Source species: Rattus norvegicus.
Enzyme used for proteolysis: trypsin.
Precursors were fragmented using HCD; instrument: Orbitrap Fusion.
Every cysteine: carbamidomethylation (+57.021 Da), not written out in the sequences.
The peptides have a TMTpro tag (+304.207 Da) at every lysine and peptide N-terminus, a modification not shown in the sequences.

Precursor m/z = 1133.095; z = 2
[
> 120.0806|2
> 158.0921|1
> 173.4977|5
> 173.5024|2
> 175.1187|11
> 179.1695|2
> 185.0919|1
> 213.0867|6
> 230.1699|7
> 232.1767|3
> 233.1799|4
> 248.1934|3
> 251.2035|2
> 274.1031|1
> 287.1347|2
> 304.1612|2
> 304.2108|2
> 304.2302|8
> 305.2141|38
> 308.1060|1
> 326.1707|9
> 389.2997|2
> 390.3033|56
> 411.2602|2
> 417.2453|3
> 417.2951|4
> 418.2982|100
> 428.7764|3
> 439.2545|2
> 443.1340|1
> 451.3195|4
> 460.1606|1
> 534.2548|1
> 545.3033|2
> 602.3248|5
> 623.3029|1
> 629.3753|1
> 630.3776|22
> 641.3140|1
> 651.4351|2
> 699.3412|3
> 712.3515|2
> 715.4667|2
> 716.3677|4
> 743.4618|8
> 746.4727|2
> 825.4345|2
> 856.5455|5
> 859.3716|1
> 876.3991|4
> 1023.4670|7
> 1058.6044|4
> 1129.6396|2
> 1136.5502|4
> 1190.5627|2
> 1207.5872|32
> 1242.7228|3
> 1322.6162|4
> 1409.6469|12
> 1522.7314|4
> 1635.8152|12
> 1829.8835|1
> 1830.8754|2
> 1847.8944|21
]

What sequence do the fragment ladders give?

The precursor at m/z 1133.095, charge 2+, has a neutral mass of 2264.175 Da.

Take water plus a proton (19.018) as the start and read the y series from the C-terminus:
y1 175.1187: +156.1009 = R
y2 304.1612: +129.0425 = E
y3 417.2453: +113.0841 = L/I
y4 545.3033: +128.0580 = Q
y5 602.3248: +57.0215 = G
y6 716.3677: +114.0429 = N
y7 876.3991: +160.0314 = C(+57.02)
y8 1023.4670: +147.0679 = F
y9 1136.5502: +113.0832 = L/I
y10 1207.5872: +71.0370 = A
y11 1322.6162: +115.0290 = D
y12 1409.6469: +87.0307 = S
y13 1522.7314: +113.0845 = L/I
y14 1635.8152: +113.0838 = L/I
y16 1847.8944: +212.0792 = tentatively D + P, order unknown
From the final y ion to the full peptide (MH+): 417.29 = L/I with the terminal +304.21

From the N-terminus, the b series, with one proton (1.007) as its origin:
b1 418.2982: +417.2909 = L/I with the terminal +304.21
b3 630.3776: +212.0794 = tentatively D + P, order unknown
b4 743.4618: +113.0842 = L/I
b5 856.5455: +113.0837 = L/I
b7 1058.6044: +202.0589 = tentatively A + M, or D + S, order unknown
b8 1129.6396: +71.0352 = A
b9 1242.7228: +113.0832 = L/I

Reading, N- to C-terminus: L<212.0794>LLSDALFCNGQLER (unresolved stretches are given as masses). L stands for leucine or isoleucine, which have the same mass.

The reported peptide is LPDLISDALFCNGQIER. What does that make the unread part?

212.0794: PD, 212.080 by calculation
Peptide mass: 2264.180 Da (calculated).

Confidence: 99%
Peaks accounted for: [(120.0806, "Imm-F"), (158.0921, "y1-NH3"), (175.1187, "y1"), (185.0919, "internal-PD-CO"), (213.0867, "internal-PD"), (274.1031, "internal-SDA"), (287.1347, "y2-NH3"), (304.1612, "y2"), (305.2141, "cleaved tag"), (308.1060, "internal-FC"), (326.1707, "internal-PDL"), (390.3033, "a1"), (417.2453, "y3"), (418.2982, "b1"), (439.2545, "internal-PDLI"), (460.1606, "internal-CNGQ"), (545.3033, "y4"), (602.3248, "y5"), (630.3776, "b3"), (641.3140, "internal-PDLISD"), (699.3412, "y6-NH3"), (715.4667, "a4"), (716.3677, "y6"), (743.4618, "b4"), (856.5455, "b5"), (859.3716, "y7-NH3"), (876.3991, "y7"), (1023.4670, "y8"), (1058.6044, "b7"), (1129.6396, "b8"), (1136.5502, "y9"), (1190.5627, "y10-NH3"), (1207.5872, "y10"), (1242.7228, "b9"), (1322.6162, "y11"), (1409.6469, "y12"), (1522.7314, "y13"), (1635.8152, "y14"), (1829.8835, "y16-H2O"), (1830.8754, "y16-NH3"), (1847.8944, "y16")]